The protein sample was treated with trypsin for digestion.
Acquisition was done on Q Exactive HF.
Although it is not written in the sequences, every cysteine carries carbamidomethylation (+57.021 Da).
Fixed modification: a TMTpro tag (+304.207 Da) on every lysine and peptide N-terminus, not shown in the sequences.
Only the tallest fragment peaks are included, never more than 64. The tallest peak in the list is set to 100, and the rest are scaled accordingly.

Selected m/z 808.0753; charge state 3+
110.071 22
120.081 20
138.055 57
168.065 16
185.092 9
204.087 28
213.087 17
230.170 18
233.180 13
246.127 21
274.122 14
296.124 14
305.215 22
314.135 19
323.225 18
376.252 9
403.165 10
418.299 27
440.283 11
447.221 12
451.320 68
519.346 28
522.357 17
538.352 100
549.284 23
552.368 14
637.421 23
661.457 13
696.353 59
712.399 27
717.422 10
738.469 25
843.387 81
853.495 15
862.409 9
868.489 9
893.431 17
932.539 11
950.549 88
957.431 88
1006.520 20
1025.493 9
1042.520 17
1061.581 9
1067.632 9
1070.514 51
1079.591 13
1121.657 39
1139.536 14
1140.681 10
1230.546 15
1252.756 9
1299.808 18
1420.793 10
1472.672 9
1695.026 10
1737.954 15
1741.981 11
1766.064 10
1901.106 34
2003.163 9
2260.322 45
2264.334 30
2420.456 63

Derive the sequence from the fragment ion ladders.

Since the precursor at m/z 808.0753 has charge 3+, its neutral mass is 2421.204 Da.

y ions in order from the C-terminus, measured from water plus a proton (19.018):
y1 451.320: +432.302 = K(+304.21)
y2 538.352: +87.032 = S
y3 637.421: +99.069 = V
y4 738.469: +101.048 = T
y5 853.495: +115.026 = D
y6 950.549: +97.054 = P
y7 1079.591: +129.042 = E
Gap between the last y ion and the whole peptide (MH+): 1342.62 = residues left unassigned

Series: b; read from: N-terminus; start: a proton (1.007):
b2 549.284: +548.277 = a gap consistent with D + E, or M(+15.99) + P, after taking off the terminal +304.21
b3 696.353: +147.069 = F
b4 843.387: +147.034 = M(+15.99)
b5 957.431: +114.044 = N
b6 1070.514: +113.083 = L/I
b7 1230.546: +160.032 = C(+57.02)
b9 1472.672: +242.126 = a gap consistent with E + L/I

b 1230.546 plus y 1079.591 differs from the neutral mass plus two protons by 113.08 = L/I

These steps get as far as {548.277}FM[+15.9949]NLCLEPDTVSK, leaving the gaps open. Each L may be isoleucine.

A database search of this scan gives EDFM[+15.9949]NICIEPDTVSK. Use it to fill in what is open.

The gap of 548.277 is [+304.2071]-ED, calculated 548.277.
Whole peptide: calculated 2421.205 Da, measured 2421.204.

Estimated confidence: 99%
Assigned peaks: y2 = 538.352, b5 = 957.431, y6 = 950.549, b4 = 843.387, y1 = 451.320, b3 = 696.353, b6 = 1070.514, y4 = 738.469, b2 = 549.284, y3 = 637.421, cleaved tag = 305.215, internal-IC-CO = 246.127, imm(F) = 120.081, b6-CH4SO = 1006.520, internal-PDT = 314.135, a6 = 1042.520, b5-CH4SO = 893.431, internal-PD = 213.087, b7 = 1230.546, y5 = 853.495, internal-PDT-H2O = 296.124, internal-IC = 274.122, y7 = 1079.591, y6-H2O = 932.539, internal-CIE = 403.165, b9 = 1472.672, y7-H2O = 1061.581, internal-PD-CO = 185.092